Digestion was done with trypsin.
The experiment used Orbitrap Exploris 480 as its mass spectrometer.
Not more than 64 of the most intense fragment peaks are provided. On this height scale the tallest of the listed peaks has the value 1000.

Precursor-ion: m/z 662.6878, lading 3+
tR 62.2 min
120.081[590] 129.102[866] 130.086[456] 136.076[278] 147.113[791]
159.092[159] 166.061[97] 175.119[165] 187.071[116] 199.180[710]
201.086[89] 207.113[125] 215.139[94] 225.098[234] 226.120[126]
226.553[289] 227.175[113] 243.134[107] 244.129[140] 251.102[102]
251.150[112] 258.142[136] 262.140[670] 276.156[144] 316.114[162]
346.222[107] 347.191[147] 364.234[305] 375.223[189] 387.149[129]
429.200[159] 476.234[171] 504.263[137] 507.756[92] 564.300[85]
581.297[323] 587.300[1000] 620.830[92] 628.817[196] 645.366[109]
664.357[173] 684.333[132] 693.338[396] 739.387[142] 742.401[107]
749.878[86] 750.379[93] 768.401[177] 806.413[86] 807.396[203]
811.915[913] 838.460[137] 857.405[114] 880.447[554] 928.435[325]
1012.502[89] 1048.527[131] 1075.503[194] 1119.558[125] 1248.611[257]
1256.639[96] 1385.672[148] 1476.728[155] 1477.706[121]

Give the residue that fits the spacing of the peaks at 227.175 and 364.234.
The gap equals 137.059 and corresponds to histidine (H), which has a residue mass of 137.059.

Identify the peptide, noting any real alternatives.
LIHSVYRLEELEEIDK (very strong)

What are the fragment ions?
y1 147.113, y2 262.140, y3 375.223, y4 504.263, y12++ 768.401, y13++ 811.915, y14++ 880.447, y14+++ 587.300, b2 227.175, b3 364.234, y1-H2O 129.102, y1-NH3 130.086, y2-H2O 244.129, y10-NH3 1256.639, y10-NH3++ 628.817, b3-H2O 346.222, a2 199.180, immonium Y 136.076